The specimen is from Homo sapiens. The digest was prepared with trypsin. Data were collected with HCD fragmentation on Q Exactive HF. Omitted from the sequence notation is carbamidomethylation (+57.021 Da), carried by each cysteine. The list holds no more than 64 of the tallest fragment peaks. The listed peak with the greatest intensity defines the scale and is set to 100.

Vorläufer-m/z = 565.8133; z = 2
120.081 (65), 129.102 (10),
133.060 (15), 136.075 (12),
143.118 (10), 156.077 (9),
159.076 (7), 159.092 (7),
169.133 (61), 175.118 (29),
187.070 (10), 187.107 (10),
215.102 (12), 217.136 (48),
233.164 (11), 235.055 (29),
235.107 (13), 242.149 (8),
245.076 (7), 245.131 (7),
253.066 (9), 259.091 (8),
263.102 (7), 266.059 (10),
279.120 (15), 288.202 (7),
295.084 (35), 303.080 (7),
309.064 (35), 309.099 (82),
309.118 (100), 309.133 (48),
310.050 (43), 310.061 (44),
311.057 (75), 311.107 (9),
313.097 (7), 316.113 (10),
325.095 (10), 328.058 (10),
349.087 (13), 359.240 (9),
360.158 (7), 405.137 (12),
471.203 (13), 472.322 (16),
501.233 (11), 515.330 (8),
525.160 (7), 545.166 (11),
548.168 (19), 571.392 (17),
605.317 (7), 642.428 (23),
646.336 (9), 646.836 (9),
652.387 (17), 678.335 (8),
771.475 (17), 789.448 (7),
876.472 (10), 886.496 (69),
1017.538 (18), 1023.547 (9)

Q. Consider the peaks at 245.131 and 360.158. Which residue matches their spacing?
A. The two peaks differ by 115.027; this matches aspartate (D), residue mass 115.027.

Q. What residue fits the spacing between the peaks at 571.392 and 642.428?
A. The gap comes to 71.036. The residue that fits is alanine (A), residue mass 71.037.

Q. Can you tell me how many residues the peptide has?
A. 10 amino acid residues.

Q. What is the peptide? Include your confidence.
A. LMDEAVLALR
Estimated probability: 99%
Next best: none close

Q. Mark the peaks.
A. 175.12 is y1, 217.14 is a2, 245.13 is b2, 288.20 is y2, 316.11 is int(DEA), 359.24 is y3, 360.16 is b3, 472.32 is y4, 571.39 is y5, 642.43 is y6, 771.48 is y7, 886.50 is y8, 1017.54 is y9

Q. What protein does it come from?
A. Stalled ribosome sensor GCN1 (GCN1, Q92616), residues 314 to 323.